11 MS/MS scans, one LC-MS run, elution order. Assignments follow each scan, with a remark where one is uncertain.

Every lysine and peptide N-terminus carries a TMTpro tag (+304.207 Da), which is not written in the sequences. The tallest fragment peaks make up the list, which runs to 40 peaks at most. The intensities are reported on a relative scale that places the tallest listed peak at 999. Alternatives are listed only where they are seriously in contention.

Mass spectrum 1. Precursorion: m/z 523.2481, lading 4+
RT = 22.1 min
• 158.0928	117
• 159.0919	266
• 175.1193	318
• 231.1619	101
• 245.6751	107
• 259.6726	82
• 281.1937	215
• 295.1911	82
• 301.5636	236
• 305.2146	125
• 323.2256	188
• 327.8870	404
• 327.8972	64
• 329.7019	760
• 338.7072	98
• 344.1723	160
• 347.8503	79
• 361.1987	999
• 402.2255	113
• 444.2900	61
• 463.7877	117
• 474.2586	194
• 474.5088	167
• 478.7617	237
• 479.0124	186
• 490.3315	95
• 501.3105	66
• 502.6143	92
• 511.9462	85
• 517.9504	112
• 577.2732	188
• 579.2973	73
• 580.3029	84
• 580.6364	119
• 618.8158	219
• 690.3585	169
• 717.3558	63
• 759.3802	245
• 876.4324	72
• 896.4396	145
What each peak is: 175.1193 is y1; 361.1987 is y2; 577.2732 is y4; 690.3585 is y5; 231.1619 is b1 2+; 259.6726 is b2 2+; 295.1911 is b3 2+; 158.0928 is y1-NH3; 344.1723 is y2-NH3; 759.3802 is y6-H3PO4; 896.4396 is y7-H3PO4; 618.8158 is y10-H3PO4 2+; 501.3105 is b2-NH3; 329.7019 is b4-H3PO4 2+; 159.0919 is Imm-W; 305.2146 is whole tag
Peptide: RGAS(ph)PSRHS(ph)ISEWR, probability 85%; else RGAS(ph)PS(ph)RHSISEWR, probability 10%
Positional isomers that this scan does not fully resolve.
Explained intensity: 55% | From protein: Membrane-associated phosphatidylinositol transfer protein 2 (Pitpnm2, Q6ZPQ6) | Residues whose order the peaks leave open: S4-S9, S11-E12

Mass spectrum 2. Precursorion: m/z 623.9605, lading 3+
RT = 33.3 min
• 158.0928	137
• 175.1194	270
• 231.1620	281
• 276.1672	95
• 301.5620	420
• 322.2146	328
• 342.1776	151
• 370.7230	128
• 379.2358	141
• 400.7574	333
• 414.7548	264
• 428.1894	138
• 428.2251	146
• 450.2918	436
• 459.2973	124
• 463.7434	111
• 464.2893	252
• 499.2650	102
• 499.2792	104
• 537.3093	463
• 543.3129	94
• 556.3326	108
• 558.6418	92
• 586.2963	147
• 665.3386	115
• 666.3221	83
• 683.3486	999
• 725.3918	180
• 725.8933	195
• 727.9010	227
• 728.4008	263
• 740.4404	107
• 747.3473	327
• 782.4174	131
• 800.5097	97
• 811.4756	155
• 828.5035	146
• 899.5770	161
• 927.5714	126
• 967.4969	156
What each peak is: 175.1194 is y1; 276.1672 is y2; 231.1620 is b1 2+; 428.2251 is b5 2+; 463.7434 is b6 2+; 158.0928 is y1-NH3; 747.3473 is y7-H3PO4; 322.2146 is b3-H3PO4 2+; 379.2358 is b5-H3PO4 2+; 828.5035 is b6-H3PO4; 414.7548 is b6-H3PO4 2+; 927.5714 is b7-H3PO4; 464.2893 is b7-H3PO4 2+; 556.3326 is b9-H3PO4 2+
Peptide: RLS(ph)GGAVPSAS(ph)M(ox)TR, probability 70%; else RLS(ph)GGAVPS(ph)ASM(ox)TR, probability 25%
Positional isomers that this scan does not fully resolve.
From protein: Protein NDRG4 (Ndrg4, Q8BTG7)

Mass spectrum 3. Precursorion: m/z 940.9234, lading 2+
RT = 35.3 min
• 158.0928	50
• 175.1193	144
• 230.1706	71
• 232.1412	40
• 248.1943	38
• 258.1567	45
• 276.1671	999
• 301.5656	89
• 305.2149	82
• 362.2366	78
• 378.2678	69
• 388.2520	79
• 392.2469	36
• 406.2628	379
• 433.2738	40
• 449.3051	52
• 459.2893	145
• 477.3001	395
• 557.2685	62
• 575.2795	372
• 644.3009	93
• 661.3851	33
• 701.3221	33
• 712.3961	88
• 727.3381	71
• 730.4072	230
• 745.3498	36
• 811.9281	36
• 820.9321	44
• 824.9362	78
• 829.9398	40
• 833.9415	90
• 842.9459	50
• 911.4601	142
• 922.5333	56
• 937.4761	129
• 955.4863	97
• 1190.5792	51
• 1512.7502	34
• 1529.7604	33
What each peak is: 175.1193 is y1; 276.1671 is y2; 575.2795 is y5; 406.2628 is b1; 477.3001 is b2; 661.3851 is b4; 158.0928 is y1-NH3; 258.1567 is y2-H2O; 557.2685 is y5-H2O; 644.3009 is y6-H3PO4; 745.3498 is y7-H3PO4; 955.4863 is y9-H3PO4; 459.2893 is b2-H2O; 730.4072 is b5-H3PO4; 378.2678 is a1; 449.3051 is a2; 305.2149 is whole tag
Peptide: TAPSS(ph)PLTS(ph)PSDTR, probability 95%
Explained intensity: 69% | From protein: Testis-expressed protein 2 (Tex2, Q6ZPJ0) | Residues whose order the peaks leave open: P3-S4, S5-S9, P10-D12

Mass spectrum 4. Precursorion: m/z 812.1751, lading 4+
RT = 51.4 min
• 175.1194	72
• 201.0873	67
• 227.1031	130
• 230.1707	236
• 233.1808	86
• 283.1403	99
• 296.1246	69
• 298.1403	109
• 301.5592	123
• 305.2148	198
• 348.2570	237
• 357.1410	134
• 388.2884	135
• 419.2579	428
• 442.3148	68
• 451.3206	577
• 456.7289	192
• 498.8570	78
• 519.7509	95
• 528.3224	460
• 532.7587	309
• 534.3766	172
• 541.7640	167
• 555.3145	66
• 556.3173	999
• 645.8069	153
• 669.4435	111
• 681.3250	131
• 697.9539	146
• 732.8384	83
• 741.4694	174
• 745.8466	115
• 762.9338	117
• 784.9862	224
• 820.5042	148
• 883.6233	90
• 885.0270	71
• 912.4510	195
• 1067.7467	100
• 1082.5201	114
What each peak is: 451.3206 is y1; 883.6233 is y2; 442.3148 is y2 2+; 498.8570 is y3 2+; 1067.7467 is y4; 534.3766 is y4 2+; 669.4435 is y8 2+; 697.9539 is y9 2+; 741.4694 is y10 2+; 784.9862 is y11 2+; 820.5042 is y12 2+; 885.0270 is y13 2+; 419.2579 is b1; 556.3173 is b2; 912.4510 is b6; 456.7289 is b6 2+; 1082.5201 is b8-H3PO4; 541.7640 is b8-H3PO4 2+; 528.3224 is a2; 201.0873 is int(EA); 227.1031 is int(PE); 298.1403 is int(PEA); 357.1410 is int(PGSD); 305.2148 is whole tag
Peptide: NHPGSDTS(ph)PEAEASSGGGGVALKK, probability 90%; else NHPGSDT(ph)SPEAEASSGGGGVALKK, probability 10%
Positional isomers that this scan does not fully resolve.
Explained intensity: 71% | From protein: Large neutral amino acids transporter small subunit 2 (Slc7a8, Q9QXW9) | Residues whose order the peaks leave open: P3-D6, T7-A11, G17-V20

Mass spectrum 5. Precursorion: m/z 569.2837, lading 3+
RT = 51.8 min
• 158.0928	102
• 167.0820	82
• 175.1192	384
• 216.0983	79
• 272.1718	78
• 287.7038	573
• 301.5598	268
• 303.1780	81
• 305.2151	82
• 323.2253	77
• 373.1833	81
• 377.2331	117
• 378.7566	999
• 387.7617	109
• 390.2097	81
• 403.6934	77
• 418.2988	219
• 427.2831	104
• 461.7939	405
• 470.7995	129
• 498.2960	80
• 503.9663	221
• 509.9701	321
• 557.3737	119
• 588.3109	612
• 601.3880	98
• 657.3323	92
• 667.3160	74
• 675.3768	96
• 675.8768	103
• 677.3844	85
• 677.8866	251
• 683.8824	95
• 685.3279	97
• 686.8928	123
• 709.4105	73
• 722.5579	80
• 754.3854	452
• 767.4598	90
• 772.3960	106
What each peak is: 175.1192 is y1; 303.1780 is y2; 390.2097 is y3; 588.3109 is y5; 418.2988 is b1; 287.7038 is b2 2+; 158.0928 is y1-NH3; 373.1833 is y3-NH3; 657.3323 is y6-H3PO4; 754.3854 is y7-H3PO4; 557.3737 is b2-NH3; 378.7566 is b4-H3PO4 2+; 427.2831 is b5-H3PO4 2+; 216.0983 is int(SQ); 305.2151 is whole tag
Peptide: LRLS(ph)PS(ph)PTSQR, probability 98%
Explained intensity: 55% | From protein: Prelamin-A/C (Lmna, P48678) | Residues whose order the peaks leave open: L3-S6, P7-T8

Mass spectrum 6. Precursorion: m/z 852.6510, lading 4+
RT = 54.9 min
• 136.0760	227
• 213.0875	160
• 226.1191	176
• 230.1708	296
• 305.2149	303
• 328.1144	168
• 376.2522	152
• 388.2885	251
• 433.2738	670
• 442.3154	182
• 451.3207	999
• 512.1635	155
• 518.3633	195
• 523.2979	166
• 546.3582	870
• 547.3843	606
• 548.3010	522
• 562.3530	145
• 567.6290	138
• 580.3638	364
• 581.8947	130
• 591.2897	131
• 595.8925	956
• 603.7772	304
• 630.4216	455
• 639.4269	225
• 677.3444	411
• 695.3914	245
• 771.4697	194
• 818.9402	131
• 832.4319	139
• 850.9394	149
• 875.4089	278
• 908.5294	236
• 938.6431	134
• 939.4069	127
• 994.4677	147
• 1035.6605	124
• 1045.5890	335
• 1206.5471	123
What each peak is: 451.3207 is y1; 580.3638 is y2; 695.3914 is y3; 376.2522 is b1; 433.2738 is b2; 546.3582 is b3; 771.4697 is b5; 908.5294 is b6; 1045.5890 is b7; 523.2979 is b7 2+; 562.3530 is y2-H2O; 994.4677 is y6-H3PO4; 1206.5471 is y8-H3PO4; 603.7772 is y8-H3PO4 2+; 518.3633 is a3; 213.0875 is int(PD); 226.1191 is int(PQ); 328.1144 is int(PDD); 136.0760 is Imm-Y; 305.2149 is whole tag
Peptide: AGIPQHHPPM(ox)AQNLQYPDDS(ph)DDEK, probability 90%
Explained intensity: 53% | From protein: Nectin-1 (Nectin1, Q9JKF6) | Residues whose order the peaks leave open: P4-Q5, P8-D21

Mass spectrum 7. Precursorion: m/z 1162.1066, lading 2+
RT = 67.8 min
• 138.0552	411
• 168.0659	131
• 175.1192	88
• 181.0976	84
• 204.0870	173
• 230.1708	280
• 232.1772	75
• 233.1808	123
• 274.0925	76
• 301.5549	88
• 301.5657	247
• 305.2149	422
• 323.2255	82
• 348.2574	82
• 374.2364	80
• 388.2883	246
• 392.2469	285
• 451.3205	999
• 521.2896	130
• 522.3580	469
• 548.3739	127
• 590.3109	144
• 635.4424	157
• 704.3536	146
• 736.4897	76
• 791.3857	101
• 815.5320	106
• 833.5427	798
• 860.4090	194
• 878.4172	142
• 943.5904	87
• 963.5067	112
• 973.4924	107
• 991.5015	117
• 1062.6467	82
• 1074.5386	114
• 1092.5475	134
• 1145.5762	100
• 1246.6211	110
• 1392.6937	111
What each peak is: 451.3205 is y1; 522.3580 is y2; 635.4424 is y3; 736.4897 is y4; 833.5427 is y5; 1062.6467 is y7; 392.2469 is b1; 521.2896 is b2; 815.5320 is y5-H2O; 943.5904 is y6-H2O; 590.3109 is b3-H3PO4; 704.3536 is b4-H3PO4; 791.3857 is b5-H3PO4; 878.4172 is b6-H3PO4; 991.5015 is b7-H3PO4; 1092.5475 is b8-H3PO4; 1392.6937 is b11-H3PO4; 305.2149 is whole tag
Peptide: SES(ph)NSSITATQPTLAK, probability 70%; else SESNS(ph)SITATQPTLAK, probability 15%; else SESNSS(ph)ITATQPTLAK, probability 5%
Positional isomers that this scan does not fully resolve.
From protein: Dystonin (Dst, Q91ZU6)

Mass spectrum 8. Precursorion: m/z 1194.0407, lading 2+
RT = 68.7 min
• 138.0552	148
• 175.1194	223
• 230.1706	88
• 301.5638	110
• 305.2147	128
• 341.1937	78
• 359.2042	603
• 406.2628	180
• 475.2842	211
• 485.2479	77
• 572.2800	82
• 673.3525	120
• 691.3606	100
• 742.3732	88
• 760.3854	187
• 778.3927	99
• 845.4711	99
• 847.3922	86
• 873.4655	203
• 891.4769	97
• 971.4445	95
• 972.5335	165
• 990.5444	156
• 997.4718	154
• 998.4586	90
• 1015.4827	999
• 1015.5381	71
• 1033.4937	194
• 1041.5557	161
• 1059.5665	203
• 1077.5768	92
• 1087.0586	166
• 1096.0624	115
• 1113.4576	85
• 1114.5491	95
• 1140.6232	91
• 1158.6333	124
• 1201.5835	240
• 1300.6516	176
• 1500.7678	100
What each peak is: 175.1194 is y1; 359.2042 is y3; 1113.4576 is y11; 406.2628 is b1; 341.1937 is y3-H2O; 485.2479 is y5-H3PO4; 572.2800 is y6-H3PO4; 847.3922 is y9-H3PO4; 1015.4827 is y11-H3PO4; 1114.5491 is y12-H3PO4; 1201.5835 is y13-H3PO4; 1300.6516 is y14-H3PO4; 1500.7678 is y16-H3PO4; 475.2842 is b2-H3PO4; 691.3606 is b4-H3PO4; 778.3927 is b5-H3PO4; 891.4769 is b6-H3PO4; 971.4445 is b6-H2O; 990.5444 is b7-H3PO4; 1077.5768 is b8-H3PO4; 305.2147 is whole tag
Peptide: TS(ph)SESIVSVPASSTSGS(ph)PSR, probability 70%; else TSS(ph)ESIVSVPASSTSGS(ph)PSR, probability 20%
Positional isomers that this scan does not fully resolve.
From protein: Actin-binding LIM protein 2 (Ablim2, Q8BL65)

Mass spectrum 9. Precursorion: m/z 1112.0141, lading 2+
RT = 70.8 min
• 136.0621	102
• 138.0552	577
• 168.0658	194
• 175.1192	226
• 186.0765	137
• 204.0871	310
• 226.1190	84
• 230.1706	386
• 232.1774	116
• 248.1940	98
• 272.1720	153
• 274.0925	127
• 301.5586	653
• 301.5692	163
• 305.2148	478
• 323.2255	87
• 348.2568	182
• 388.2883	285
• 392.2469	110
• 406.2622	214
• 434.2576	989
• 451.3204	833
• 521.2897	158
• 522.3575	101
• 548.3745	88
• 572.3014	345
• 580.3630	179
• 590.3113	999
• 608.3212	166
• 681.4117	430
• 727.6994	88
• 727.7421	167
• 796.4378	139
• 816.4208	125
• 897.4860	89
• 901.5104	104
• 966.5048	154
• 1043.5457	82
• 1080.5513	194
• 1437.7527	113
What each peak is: 451.3204 is y1; 580.3630 is y2; 681.4117 is y3; 796.4378 is y4; 897.4860 is y5; 434.2576 is b1; 521.2897 is b2; 966.5048 is y6-H3PO4; 1080.5513 is y7-H3PO4; 1437.7527 is y10-H3PO4; 590.3113 is b3-H3PO4; 406.2622 is a1; 305.2148 is whole tag
Peptide: ESS(ph)PFINS(ph)TDTEK, probability 95%
Explained intensity: 49% | From protein: Solute carrier family 12 member 5 (Slc12a5, Q91V14) | Residues whose order the peaks leave open: S3-S8

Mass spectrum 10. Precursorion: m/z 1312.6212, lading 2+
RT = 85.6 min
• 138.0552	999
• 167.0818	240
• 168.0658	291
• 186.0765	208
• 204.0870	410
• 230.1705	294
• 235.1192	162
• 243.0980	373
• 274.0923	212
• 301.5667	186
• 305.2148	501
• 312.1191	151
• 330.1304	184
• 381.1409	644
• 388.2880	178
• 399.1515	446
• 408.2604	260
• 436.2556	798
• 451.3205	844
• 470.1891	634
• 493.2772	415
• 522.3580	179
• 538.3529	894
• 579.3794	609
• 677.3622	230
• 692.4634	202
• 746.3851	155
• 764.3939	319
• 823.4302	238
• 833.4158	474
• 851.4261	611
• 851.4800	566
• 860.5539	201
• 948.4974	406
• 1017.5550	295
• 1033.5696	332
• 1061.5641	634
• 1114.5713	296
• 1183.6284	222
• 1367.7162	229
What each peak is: 451.3205 is y1; 538.3529 is y2; 851.4800 is y5; 436.2556 is b1; 493.2772 is b2; 677.3622 is b4; 764.3939 is b5; 851.4261 is b6; 1061.5641 is b8; 1017.5550 is y7-H3PO4; 746.3851 is b5-H2O; 833.4158 is b6-H2O; 408.2604 is a1; 823.4302 is a6; 1033.5696 is a8; 305.2148 is whole tag
Peptide: MGPSSSPIPSPS(ph)PS(ph)PTDSK, probability 50%; else MGPSSSPIPS(ph)PSPS(ph)PTDSK, probability 45%
Positional isomers that this scan does not fully resolve.
From protein: Protein kinase C gamma type (Prkcg, P63318)

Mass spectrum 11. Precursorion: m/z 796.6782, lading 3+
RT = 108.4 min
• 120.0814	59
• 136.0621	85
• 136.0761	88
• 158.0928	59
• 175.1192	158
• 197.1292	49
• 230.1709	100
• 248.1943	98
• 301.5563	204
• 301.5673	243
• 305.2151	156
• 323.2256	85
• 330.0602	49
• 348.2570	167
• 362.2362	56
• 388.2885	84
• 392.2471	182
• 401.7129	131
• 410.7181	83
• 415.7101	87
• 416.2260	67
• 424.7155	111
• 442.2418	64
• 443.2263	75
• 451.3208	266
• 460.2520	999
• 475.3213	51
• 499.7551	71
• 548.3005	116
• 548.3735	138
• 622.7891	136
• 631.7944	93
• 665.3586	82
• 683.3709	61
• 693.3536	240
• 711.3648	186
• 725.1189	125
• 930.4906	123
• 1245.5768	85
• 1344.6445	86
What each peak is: 175.1192 is y1; 460.2520 is y4; 930.4906 is y8; 392.2471 is b1; 158.0928 is y1-NH3; 442.2418 is y4-H2O; 443.2263 is y4-NH3; 1245.5768 is y11-H3PO4; 1344.6445 is y12-H3PO4; 548.3005 is b3-H3PO4; 711.3648 is b4-H3PO4; 424.7155 is b5-H3PO4 2+; 136.0761 is Imm-Y; 305.2151 is whole tag
Peptide: SSS(ph)YHVS(ph)MDLLEDPTSR, probability 60%; else SS(ph)SYHVS(ph)MDLLEDPTSR, probability 35%
Positional isomers that this scan does not fully resolve.
From protein: Sodium channel protein type 2 subunit alpha (Scn2a, B1AWN6)

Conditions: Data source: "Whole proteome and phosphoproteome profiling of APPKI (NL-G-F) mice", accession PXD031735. Source species: Mus musculus. The sample was digested using trypsin. For these measurements the instrument was Q Exactive HF and fragmentation was done by HCD.